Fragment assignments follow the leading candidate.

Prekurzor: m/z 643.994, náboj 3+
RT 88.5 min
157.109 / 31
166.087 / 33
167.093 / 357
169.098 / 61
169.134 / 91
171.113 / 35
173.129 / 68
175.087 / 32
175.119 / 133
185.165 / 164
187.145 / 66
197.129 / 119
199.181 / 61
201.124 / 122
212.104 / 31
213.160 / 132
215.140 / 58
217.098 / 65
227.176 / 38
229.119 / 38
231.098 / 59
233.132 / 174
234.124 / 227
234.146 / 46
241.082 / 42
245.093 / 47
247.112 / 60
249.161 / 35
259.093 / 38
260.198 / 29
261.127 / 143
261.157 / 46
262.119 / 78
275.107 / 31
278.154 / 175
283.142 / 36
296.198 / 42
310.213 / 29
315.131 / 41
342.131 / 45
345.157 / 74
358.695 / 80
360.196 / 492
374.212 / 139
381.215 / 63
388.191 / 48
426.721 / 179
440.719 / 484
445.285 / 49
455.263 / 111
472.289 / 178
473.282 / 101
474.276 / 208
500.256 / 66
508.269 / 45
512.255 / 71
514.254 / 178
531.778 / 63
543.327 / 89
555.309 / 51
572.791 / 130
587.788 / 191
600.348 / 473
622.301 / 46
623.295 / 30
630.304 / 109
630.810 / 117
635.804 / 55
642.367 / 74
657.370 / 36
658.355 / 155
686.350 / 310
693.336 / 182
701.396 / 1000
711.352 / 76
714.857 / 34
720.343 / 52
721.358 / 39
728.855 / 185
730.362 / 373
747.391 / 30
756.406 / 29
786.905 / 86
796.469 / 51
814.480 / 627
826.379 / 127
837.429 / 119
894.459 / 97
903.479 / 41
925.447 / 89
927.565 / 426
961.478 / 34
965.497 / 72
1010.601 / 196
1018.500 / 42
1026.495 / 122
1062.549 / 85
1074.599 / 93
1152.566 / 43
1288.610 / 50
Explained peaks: 278.154 = y2+; 474.276 = y4+; 642.367 = y6+; 756.406 = y7+; 903.479 = y8+; 555.309 = b5+; 686.350 = b6+; 440.719 = b7++; 514.254 = b8++; 587.788 = b9++; 1288.610 = b10+; 693.336 = b11++; 728.855 = b12++; 261.127 = y2-NH3+; 360.196 = y3-NH3+; 635.804 = b10-H2O++; 720.343 = b12-NH3++; 658.355 = a6+; 283.142 = int. NPA
ID: RPMIGMH[+57.0215]FFNPAPVMK
Confidence in the match: fairly high
Monoisotopic mass: 1928.9576 Da
Explained intensity: 26%
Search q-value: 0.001

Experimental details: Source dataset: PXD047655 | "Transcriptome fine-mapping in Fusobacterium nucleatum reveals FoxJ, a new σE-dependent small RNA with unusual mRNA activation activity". Sample: Fusobacterium nucleatum subsp. nucleatum ATCC 23726. Sample conditions: strain: ATCC 23726; material: cells; genome: NZ_CP028109.1. Proteins were subjected to digestion with trypsin. Setup: Orbitrap Fusion, HCD.